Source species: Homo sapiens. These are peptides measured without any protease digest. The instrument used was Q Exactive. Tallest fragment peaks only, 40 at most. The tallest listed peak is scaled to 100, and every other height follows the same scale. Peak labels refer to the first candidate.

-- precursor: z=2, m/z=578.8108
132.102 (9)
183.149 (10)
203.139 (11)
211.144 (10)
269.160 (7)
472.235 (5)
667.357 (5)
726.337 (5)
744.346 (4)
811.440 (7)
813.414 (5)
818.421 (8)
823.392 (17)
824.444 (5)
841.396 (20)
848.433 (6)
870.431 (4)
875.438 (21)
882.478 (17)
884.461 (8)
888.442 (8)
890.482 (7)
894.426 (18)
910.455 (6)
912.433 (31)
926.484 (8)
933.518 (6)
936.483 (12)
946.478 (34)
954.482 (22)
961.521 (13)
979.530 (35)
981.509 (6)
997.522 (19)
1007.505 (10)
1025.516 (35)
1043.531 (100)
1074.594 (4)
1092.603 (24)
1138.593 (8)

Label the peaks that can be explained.
y1 +L	132.102
y2 +A	203.139
y8	818.421
y9 +G	875.438
y10 +A	946.478
y11 +P	1043.531
b2 +LP	211.144
b10	954.482
b11 +A	1025.516
y9-64	811.440
y10-64	882.478
y11-64	979.530
b10-64	890.482
b11-64	961.521
b11-18	1007.505
a2	183.149
a10	926.484
a11	997.522

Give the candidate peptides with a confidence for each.
LPAGPRGM[Oxidation]GTAL
Probability correct: 99%

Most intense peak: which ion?
m/z 1043.531 is labelled y11, which refers to the last 11 residues (PAGPRGMGTAL), charge 1+.